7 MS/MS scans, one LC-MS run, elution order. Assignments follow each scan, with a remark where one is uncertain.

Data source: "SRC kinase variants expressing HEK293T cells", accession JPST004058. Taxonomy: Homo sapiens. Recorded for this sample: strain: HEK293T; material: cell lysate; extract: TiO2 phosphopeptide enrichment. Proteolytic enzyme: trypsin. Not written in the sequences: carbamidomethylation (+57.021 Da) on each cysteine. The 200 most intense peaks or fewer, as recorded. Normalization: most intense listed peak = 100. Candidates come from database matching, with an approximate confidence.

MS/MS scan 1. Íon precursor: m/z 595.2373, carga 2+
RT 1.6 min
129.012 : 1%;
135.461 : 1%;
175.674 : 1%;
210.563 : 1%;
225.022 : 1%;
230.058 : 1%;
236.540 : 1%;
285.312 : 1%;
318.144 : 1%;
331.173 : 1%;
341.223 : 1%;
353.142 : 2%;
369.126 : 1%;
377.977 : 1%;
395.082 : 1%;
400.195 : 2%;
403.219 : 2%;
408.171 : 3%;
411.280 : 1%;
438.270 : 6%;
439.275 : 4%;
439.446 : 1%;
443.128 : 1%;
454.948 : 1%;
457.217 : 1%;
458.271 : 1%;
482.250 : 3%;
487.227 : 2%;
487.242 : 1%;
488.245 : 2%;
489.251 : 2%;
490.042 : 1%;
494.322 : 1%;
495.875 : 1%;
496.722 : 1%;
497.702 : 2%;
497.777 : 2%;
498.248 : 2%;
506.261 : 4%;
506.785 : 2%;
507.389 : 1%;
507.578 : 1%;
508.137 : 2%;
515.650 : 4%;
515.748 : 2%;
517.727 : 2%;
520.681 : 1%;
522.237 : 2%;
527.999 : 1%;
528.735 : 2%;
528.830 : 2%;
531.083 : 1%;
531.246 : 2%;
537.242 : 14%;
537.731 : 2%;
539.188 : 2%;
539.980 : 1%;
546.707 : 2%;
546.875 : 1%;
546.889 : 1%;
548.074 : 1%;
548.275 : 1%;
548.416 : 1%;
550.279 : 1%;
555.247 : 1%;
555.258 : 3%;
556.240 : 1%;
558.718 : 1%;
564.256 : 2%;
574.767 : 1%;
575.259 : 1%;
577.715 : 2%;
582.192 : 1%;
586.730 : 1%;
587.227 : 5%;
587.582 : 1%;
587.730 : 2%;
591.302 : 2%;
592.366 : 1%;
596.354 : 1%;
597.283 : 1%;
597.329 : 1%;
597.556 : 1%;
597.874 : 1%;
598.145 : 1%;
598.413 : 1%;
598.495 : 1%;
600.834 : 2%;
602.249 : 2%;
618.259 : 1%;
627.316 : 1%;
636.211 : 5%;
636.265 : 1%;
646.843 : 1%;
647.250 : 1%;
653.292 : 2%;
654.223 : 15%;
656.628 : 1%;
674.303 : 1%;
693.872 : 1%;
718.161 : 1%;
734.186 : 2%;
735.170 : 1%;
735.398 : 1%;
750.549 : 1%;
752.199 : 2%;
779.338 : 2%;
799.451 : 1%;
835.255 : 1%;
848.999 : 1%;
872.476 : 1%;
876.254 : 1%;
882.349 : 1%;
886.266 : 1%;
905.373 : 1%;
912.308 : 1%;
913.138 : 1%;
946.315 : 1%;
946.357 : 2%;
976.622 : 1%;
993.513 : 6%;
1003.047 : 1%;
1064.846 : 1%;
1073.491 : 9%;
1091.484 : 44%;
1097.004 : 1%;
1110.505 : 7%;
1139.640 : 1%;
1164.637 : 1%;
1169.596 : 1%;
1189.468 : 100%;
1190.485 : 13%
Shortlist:
1. SRSS(ph)SS(ph)PPPK (0.45)
2. S(ph)RSSSS(ph)PPPK (0.20)
3. SRSSS(ph)S(ph)PPPK (0.15)
4. SRS(ph)SSS(ph)PPPK (0.10)
These differ only in where the modification sits.
Species: Homo sapiens
Marked peaks (top candidate): 1189.468: prec+; 654.223: b6-H3PO4+; 438.270: y4+; 734.186: b6-H2O+; 400.195: b4-H3PO4+; 752.199: b6+; 487.227: b5-H3PO4+; 946.315: b8+; 341.223: y3+; 331.173: b3+; 674.303: y6-H2O+; 586.730: prec-NH3++; 735.170: b6-NH3+

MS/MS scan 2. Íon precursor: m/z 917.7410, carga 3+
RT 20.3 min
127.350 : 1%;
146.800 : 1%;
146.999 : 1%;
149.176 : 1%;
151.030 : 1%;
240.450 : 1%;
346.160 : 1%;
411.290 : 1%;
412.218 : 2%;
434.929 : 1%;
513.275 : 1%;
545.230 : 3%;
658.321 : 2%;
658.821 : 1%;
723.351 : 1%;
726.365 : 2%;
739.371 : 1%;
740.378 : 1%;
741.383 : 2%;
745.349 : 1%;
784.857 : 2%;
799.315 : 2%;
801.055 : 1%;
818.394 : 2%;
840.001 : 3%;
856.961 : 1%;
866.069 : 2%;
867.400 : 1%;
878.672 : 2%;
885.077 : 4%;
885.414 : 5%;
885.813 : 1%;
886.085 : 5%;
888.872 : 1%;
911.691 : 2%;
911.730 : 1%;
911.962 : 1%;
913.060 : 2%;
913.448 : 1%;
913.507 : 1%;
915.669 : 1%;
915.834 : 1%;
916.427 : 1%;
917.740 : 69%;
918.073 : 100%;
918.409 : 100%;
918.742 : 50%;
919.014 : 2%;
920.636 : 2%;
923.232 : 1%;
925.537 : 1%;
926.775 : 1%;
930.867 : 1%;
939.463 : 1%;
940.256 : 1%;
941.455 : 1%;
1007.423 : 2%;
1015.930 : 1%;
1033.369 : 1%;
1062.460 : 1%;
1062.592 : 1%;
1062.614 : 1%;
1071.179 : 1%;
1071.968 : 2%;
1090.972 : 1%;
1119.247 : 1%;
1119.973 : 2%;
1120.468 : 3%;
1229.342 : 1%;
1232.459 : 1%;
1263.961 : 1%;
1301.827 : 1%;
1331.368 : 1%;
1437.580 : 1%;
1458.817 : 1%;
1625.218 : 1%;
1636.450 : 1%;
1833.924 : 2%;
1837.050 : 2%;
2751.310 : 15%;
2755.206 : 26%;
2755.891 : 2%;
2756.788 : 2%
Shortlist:
1. RREEGPPPPSPDGASS(ph)DAEPEPPSGR (0.30)
2. RREEGPPPPSPDGAS(ph)SDAEPEPPSGR (0.15)
3. RREEGPPPPS(ph)PDGASSDAEPEPPSGR (0.10)
4. another sequence or form (0.45)
These differ only in where the modification sits.
Marked peaks (top candidate): 918.073: prec+++ iso1; 918.409: prec+++ iso2; 917.740: prec+++; 918.742: prec+++ iso3; 885.414: prec-H3PO4+++ iso1; 885.077: prec-H3PO4+++; 1120.468: b21++ iso1; 658.321: b12++; 1119.973: b21++; 658.821: b12++ iso1; 1062.460: y21++; 739.371: y7+; 513.275: y5+; 740.378: y7+ iso1; 939.463: y9+; 1090.972: y22++; 911.730: prec-H2O+++

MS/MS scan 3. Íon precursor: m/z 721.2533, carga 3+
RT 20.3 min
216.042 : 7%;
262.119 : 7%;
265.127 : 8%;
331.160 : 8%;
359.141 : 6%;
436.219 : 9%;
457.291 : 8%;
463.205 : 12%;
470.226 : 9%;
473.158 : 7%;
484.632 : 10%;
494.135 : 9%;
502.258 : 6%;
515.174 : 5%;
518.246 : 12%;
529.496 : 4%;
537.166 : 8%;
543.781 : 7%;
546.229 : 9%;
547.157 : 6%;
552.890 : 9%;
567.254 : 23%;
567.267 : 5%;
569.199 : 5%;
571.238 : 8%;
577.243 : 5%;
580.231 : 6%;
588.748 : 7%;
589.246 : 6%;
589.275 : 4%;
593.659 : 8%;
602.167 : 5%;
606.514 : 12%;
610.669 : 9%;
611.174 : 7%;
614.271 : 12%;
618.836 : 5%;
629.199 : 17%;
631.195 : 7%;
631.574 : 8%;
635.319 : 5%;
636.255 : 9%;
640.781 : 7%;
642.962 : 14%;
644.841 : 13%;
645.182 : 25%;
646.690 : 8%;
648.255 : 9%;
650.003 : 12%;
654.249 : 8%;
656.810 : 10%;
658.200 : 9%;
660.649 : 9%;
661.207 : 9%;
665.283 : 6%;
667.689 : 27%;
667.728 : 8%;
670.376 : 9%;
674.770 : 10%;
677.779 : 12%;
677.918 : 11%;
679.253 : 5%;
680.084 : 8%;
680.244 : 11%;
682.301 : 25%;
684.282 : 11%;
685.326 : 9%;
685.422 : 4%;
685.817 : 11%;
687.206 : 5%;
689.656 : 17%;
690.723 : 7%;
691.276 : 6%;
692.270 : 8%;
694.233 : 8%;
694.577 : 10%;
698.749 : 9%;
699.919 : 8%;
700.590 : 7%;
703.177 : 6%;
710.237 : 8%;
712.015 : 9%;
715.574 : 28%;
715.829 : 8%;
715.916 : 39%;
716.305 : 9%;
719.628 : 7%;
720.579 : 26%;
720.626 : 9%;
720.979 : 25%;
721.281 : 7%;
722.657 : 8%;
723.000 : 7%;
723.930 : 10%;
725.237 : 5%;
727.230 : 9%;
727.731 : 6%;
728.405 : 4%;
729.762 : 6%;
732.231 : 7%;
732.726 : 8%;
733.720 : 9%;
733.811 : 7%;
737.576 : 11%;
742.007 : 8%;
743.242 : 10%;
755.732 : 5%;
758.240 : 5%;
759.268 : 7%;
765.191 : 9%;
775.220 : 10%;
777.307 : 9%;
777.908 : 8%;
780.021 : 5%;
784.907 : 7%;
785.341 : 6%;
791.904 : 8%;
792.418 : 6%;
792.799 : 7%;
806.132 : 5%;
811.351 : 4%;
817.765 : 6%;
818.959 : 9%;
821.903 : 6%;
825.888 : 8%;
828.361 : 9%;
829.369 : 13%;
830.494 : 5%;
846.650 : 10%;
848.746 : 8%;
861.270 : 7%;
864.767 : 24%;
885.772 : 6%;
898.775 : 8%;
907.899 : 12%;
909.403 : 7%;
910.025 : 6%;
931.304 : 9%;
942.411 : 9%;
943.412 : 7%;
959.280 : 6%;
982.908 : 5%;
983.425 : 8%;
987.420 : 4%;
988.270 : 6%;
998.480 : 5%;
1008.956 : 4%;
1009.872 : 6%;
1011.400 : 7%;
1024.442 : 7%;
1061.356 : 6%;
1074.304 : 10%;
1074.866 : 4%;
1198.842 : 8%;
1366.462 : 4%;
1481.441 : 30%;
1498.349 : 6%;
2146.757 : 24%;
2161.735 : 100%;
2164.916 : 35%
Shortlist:
1. GGHM(ox)DDGGY(ph)SM(ox)NFNMSSSR (0.80)
2. GGHM(ox)DDGGYS(ph)M(ox)NFNMSSSR (0.10)
These differ only in where the modification sits.
Marked peaks (top candidate): 2161.735: prec+; 1481.441: b13+; 715.574: prec-NH3+++; 667.689: b12++; 567.254: y5+; 629.199: b6+; 484.632: b9-H2O++; 743.242: b8+; 436.219: y4+; 942.411: y8+; 828.361: y7+; 610.669: b11++; 699.919: prec-CH4SO+++; 732.726: b13-NH3++; 537.166: b10++; 898.775: b16-NH3++; 943.412: y8+ iso1; 216.042: imm(Y(ph)); 732.231: b13-H2O++; 611.174: b11++ iso1; 588.748: y10++; 589.246: y10++ iso1; 729.762: y12-H2O++; 580.231: y10-NH3++; 725.237: b8-H2O+; 811.351: y7-NH3+

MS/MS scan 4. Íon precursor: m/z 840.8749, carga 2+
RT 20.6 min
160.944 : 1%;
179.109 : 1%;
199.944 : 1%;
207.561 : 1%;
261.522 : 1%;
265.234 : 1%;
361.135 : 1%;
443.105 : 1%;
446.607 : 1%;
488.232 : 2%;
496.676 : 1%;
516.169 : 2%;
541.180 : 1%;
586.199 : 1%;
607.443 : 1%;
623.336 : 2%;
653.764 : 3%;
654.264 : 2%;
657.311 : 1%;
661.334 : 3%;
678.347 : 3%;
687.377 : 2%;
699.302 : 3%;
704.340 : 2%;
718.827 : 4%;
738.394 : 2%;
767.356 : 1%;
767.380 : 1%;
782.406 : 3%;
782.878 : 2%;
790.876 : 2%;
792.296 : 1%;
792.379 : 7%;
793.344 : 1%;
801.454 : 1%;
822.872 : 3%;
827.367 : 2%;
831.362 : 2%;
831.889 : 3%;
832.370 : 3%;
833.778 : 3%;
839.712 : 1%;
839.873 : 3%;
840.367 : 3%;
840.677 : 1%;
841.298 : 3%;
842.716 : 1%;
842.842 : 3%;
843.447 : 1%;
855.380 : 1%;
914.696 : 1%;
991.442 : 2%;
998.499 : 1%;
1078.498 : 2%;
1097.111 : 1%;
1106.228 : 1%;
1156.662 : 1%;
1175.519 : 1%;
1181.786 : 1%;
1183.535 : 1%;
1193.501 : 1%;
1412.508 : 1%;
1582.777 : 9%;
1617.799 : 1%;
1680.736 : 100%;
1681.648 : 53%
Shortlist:
1. SASPYPSHS(ph)LSSPQR (0.55)
2. SASPYPSHSLSS(ph)PQR (0.25)
3. SASPYPSHSLS(ph)SPQR (0.05)
4. another sequence or form (0.15)
These differ only in where the modification sits.
Species: Homo sapiens
Marked peaks (top candidate): 1680.736: prec+; 832.370: prec-NH3++; 827.367: b8+; 991.442: y8+; 687.377: y6+; 1183.535: b12-H3PO4+; 1175.519: y10+

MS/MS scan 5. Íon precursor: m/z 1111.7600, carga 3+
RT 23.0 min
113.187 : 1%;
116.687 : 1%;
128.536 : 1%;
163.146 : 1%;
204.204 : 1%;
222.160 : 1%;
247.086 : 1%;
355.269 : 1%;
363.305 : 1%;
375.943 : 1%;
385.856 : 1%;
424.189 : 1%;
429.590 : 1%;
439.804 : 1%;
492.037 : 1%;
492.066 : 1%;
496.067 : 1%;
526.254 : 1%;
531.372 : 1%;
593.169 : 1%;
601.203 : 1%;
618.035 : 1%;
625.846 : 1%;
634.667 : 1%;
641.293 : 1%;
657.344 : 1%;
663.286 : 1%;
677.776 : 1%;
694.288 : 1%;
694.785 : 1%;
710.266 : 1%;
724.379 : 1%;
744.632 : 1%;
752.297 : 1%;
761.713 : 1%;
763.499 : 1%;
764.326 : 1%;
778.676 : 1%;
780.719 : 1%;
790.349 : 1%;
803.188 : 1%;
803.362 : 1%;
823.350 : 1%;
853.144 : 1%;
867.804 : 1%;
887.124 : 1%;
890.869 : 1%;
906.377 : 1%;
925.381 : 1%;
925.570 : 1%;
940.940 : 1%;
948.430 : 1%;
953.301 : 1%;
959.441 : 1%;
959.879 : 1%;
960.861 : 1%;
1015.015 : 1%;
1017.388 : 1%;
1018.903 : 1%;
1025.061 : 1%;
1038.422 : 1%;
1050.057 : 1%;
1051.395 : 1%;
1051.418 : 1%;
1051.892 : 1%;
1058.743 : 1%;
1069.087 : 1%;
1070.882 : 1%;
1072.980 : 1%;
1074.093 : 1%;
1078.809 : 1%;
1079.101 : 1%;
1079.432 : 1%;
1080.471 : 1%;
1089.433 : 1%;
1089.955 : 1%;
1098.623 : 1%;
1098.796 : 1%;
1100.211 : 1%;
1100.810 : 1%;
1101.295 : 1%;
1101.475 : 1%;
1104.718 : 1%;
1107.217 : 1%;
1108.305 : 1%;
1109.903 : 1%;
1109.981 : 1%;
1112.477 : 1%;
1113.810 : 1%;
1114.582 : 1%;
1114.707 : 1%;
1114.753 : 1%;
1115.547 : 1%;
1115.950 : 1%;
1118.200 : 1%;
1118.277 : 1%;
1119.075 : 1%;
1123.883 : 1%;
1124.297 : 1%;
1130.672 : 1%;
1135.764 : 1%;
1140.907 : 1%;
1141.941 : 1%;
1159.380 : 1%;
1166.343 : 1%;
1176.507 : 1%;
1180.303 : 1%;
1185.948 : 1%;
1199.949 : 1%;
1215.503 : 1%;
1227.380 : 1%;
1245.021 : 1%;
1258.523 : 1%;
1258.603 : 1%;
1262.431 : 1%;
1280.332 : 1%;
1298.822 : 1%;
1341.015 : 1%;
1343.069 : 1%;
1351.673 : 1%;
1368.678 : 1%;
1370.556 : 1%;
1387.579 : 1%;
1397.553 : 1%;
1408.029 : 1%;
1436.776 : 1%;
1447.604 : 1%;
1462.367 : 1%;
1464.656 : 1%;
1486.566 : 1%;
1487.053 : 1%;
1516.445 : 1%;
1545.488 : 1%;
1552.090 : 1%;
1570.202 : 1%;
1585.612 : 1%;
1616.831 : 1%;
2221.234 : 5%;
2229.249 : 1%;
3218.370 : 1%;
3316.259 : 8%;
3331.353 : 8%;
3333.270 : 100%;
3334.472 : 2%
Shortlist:
1. GYNHGQGSYSYSNSYNS(ph)PGGGGGSDYNYESK (0.15)
2. GYNHGQGSYSYSNSYNSPGGGGGS(ph)DYNYESK (0.05)
3. GYNHGQGSYSYSNSYNSPGGGGGSDYNYES(ph)K (0.05)
4. another sequence or form (0.75)
These differ only in where the modification sits.
Marked peaks (top candidate): 3333.270: prec+; 1079.432: prec-H3PO4+++ iso1; 1370.556: y14-NH3+; 1079.101: prec-H3PO4+++; 1051.418: b10+; 1387.579: y14+; 959.879: y18++; 1141.941: y21++; 1199.949: b24-NH3++; 526.254: y4+; 1070.882: b20-NH3++; 1051.395: y20-H2O++; 1051.892: y20-H2O++ iso1; 803.362: y6+; 694.288: y14++; 1115.950: b23-H3PO4++; 1215.503: y12-H2O+; 1397.553: b13-H2O+

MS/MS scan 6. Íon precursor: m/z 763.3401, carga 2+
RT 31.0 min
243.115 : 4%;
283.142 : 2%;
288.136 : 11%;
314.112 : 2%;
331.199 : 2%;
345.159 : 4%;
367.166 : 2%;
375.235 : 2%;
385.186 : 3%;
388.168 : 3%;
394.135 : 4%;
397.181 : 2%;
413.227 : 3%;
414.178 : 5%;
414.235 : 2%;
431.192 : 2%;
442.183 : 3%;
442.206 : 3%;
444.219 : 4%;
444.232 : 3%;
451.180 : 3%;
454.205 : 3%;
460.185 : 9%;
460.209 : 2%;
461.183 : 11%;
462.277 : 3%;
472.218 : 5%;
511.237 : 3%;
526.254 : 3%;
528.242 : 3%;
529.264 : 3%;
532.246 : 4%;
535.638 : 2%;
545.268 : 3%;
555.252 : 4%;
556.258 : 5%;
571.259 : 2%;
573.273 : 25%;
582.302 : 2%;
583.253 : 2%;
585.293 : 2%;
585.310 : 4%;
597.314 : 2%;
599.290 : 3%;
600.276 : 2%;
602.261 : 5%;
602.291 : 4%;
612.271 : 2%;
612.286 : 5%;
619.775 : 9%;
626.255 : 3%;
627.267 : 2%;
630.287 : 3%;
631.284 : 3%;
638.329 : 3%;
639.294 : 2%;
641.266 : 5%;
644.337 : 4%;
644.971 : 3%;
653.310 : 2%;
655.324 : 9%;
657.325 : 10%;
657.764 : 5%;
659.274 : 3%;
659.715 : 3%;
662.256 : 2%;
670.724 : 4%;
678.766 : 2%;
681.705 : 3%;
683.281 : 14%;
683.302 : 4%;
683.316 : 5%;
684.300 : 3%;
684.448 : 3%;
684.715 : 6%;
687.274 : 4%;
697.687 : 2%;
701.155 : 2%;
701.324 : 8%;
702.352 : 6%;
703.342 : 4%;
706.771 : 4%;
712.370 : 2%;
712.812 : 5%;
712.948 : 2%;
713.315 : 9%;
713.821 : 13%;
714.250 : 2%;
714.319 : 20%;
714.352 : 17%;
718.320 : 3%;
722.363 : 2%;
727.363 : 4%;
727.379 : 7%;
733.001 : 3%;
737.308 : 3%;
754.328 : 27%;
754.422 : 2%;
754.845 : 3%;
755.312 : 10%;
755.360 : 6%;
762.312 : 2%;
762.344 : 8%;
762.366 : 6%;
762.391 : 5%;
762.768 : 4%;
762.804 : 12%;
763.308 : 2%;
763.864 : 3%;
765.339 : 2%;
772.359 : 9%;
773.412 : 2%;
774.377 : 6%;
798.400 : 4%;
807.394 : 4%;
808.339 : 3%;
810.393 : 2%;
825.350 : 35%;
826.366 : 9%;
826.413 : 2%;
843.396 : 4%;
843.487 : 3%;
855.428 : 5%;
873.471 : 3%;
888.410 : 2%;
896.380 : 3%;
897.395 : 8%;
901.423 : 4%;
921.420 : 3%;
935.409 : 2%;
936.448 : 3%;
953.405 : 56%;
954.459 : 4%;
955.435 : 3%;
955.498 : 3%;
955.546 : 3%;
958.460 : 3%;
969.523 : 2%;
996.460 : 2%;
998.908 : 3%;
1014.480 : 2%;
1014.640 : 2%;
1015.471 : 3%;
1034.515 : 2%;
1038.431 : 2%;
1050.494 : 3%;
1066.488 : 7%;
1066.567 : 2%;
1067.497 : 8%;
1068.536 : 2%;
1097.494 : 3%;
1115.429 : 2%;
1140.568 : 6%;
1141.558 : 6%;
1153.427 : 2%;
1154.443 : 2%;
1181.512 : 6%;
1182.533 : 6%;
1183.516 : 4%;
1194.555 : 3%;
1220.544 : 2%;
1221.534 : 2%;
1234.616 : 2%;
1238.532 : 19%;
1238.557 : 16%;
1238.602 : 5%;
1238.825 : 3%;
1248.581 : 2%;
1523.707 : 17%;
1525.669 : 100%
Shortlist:
1. TWGDLGAAAGGGTPS(ph)K (0.50)
2. TWGDLGAAAGGGT(ph)PSK (0.50)
These differ only in where the modification sits.
Species: Homo sapiens
Marked peaks (top candidate): 1525.669: prec+; 953.405: y11+; 825.350: y9+; 754.328: y8+; 573.273: b5+; 714.319: y15++ iso3; 1238.532: y14+; 714.352: prec-H3PO4++; 683.281: y7+; 713.821: y15++ iso2; 288.136: b2+; 772.359: b8+; 713.315: y15++ iso1; 460.185: b4+; 619.775: y14++; 701.324: b7+; 1067.497: y12+ iso1; 1066.488: y12+; 727.379: y9-H3PO4+; 1181.512: y13+; 1140.568: y14-H3PO4+; 855.428: y11-H3PO4+; 712.812: y15++; 472.218: internal WGDL; 612.286: b6-H2O+; 683.316: b7-H2O+; 843.396: b9+; 602.291: a6+; 555.252: b5-H2O+; 394.135: y3-NH3+; 585.310: y7-H3PO4+; 798.400: y10-H3PO4+; 345.159: b3+; 1194.555: b14-H2O+; 626.255: y6+; 896.380: y10+; 545.268: a5+; 1097.494: b13-H2O+; 630.287: b6+; 996.460: b12-H2O+; 1221.534: y14-NH3+; 314.112: y2+; 1220.544: y14-H2O+; 935.409: y11-H2O+; 1014.480: b12+

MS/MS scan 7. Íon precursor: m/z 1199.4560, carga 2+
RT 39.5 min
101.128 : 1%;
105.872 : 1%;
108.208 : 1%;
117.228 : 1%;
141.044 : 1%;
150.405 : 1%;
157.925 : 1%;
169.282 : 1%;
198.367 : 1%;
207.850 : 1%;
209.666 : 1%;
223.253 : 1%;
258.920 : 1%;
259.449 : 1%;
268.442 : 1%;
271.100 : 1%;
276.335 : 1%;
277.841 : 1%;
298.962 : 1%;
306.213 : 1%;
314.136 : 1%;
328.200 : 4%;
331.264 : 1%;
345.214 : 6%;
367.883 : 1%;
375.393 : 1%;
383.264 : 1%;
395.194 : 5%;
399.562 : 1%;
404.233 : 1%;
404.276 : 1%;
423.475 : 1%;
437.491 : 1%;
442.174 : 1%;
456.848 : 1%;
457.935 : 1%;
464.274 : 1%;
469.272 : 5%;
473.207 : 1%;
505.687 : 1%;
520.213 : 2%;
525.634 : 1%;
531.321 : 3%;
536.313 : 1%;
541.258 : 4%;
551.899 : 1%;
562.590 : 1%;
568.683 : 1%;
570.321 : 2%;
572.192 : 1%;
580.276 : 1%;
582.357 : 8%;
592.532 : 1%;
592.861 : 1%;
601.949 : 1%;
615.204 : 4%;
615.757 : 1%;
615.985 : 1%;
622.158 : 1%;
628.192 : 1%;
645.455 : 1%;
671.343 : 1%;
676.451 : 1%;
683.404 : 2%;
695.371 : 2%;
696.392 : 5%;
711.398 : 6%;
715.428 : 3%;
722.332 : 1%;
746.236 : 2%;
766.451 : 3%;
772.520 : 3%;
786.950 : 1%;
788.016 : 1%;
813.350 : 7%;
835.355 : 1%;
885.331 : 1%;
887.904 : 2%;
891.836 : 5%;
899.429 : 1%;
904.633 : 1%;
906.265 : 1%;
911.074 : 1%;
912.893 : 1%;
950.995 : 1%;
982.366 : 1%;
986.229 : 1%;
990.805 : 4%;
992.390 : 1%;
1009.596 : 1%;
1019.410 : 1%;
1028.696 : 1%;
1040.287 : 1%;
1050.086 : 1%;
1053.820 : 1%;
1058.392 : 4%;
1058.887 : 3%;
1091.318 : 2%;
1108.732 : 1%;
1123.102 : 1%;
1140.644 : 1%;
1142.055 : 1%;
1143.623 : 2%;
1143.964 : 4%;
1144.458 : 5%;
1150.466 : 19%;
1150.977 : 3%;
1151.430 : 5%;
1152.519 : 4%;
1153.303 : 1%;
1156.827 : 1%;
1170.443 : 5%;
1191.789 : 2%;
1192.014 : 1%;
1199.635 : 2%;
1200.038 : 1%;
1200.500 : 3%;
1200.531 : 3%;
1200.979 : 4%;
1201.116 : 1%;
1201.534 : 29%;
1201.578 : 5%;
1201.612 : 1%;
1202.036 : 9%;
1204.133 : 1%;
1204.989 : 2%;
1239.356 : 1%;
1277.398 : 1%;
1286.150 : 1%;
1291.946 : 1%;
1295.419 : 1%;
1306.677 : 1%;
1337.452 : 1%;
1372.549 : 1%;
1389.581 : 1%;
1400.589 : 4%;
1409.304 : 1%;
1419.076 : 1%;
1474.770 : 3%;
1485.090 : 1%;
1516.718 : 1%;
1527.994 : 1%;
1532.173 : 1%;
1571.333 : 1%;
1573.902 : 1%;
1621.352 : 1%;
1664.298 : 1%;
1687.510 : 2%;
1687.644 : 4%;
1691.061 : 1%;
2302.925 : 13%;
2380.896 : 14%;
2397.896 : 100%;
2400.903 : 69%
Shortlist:
1. NGILAIEGTGS(ph)DVDDDMS(ph)GDEK (0.50)
2. NGILAIEGT(ph)GSDVDDDMS(ph)GDEK (0.40)
These differ only in where the modification sits.
Species: Homo sapiens
Marked peaks (top candidate): 2397.896: prec+; 1150.466: prec-H3PO4++; 582.357: b6+; 711.398: b7+; 469.272: b5+; 615.204: y5+; 1150.977: prec-H3PO4++ iso1; 683.404: a7+; 746.236: y6+; 1091.318: y9+; 1687.510: y15+